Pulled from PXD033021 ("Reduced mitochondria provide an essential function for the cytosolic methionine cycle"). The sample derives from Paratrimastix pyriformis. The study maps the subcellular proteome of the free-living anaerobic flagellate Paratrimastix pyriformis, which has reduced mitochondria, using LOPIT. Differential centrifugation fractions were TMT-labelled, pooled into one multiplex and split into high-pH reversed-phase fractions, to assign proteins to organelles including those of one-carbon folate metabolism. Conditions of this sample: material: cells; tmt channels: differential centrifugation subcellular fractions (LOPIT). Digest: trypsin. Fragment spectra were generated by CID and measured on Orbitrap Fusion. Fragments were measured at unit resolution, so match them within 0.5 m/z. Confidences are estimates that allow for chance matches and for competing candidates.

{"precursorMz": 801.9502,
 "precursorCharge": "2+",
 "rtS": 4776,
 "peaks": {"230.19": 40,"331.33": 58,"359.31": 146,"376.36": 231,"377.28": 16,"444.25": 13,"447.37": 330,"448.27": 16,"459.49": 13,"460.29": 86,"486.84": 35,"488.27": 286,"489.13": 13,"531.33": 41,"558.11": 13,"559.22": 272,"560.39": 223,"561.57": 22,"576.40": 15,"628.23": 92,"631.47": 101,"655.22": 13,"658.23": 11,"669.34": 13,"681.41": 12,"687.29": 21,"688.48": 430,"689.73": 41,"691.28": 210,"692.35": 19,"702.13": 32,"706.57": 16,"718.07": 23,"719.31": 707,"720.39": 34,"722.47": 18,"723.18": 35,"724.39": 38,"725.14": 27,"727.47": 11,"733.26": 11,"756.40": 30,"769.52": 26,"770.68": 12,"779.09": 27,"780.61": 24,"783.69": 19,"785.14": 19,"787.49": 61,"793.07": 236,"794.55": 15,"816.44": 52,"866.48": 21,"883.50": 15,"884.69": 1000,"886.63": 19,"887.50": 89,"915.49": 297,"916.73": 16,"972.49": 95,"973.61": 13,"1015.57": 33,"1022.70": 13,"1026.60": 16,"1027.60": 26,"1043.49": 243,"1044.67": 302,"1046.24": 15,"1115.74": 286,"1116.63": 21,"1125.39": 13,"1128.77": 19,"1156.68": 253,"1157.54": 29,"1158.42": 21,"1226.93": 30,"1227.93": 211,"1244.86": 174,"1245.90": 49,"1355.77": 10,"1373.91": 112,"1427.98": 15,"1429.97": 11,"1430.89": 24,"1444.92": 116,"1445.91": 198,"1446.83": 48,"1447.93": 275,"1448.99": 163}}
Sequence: (tmt)-EEAC(cam)PVGAIAK(tmt)
ID confidence: 99%
PTMs: a TMT 6/10/11-plex tag on the N-terminus, carbamidomethylation on C4 and a TMT 6/10/11-plex tag on K11 | Calculated monoisotopic mass: 1601.8853 Da | Precursor error: +0.4 ppm | Matched intensity: 73% | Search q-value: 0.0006 | Observed mass: 1601.886 Da | Peptide ends: one end was not made by the enzyme
Ion assignments: 331.33 a1 | 359.31 b1 | 376.36 y1 | 377.28 y1 13C | 447.37 y2 | 448.27 y2 13C | 460.29 a2 | 488.27 b2 | 489.13 b2 13C | 531.33 a3 | 559.22 b3 | 631.47 y4 | 688.48 y5 | 691.28 a4 | 719.31 b4 | 720.39 b4 13C | 769.52 y6-H2O | 770.68 y6-H2O 13C | 787.49 y6 | 793.07 precursor-H2O^2 | 816.44 b5 | 884.69 y7 | 887.50 a6 | 915.49 b6 | 972.49 b7 | 973.61 b7 13C | 1015.57 a8 | 1027.60 y8-NH3 | 1043.49 b8 | 1044.67 y8 | 1115.74 y9 | 1116.63 y9 13C | 1156.68 b9 | 1157.54 b9 13C | 1244.86 y10 | 1245.90 y10 13C